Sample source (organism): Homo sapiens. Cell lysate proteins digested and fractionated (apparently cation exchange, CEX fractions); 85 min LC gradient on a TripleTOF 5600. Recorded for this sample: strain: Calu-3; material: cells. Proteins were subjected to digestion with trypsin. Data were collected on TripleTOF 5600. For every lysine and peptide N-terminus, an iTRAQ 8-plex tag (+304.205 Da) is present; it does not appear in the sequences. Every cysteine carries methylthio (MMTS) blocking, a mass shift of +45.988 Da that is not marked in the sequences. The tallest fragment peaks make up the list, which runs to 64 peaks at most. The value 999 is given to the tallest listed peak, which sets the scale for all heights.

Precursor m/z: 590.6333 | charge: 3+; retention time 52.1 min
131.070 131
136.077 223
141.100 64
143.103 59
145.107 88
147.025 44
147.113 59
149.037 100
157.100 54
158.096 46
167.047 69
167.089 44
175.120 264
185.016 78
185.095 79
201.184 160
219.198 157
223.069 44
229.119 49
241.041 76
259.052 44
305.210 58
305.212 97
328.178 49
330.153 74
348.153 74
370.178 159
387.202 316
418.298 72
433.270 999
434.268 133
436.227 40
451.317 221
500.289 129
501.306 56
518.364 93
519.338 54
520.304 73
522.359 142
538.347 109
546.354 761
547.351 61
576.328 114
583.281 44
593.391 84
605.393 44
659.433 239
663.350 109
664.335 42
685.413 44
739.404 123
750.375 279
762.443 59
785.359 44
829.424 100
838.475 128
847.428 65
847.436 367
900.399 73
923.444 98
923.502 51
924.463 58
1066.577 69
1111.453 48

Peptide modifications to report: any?
No, none to report.

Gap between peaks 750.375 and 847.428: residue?
The separation is 97.053, consistent with proline (P) at residue mass 97.053.

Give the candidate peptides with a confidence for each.
#1 QLICDPSYIPDR	very strong

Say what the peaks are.
imm. Y 136.077; y(1) 175.120; y(3)-18^2 185.095; tag ion 305.212; internal PSY 348.153; y(3)-17 370.178; y(3) 387.202; b(1) 433.270; y(4) 500.289; a(2) 518.364; b(2) 546.354; b(3) 659.433; y(5) 663.350; y(6) 750.375; y(7)-18 829.424; y(7) 847.428; y(9) 1111.453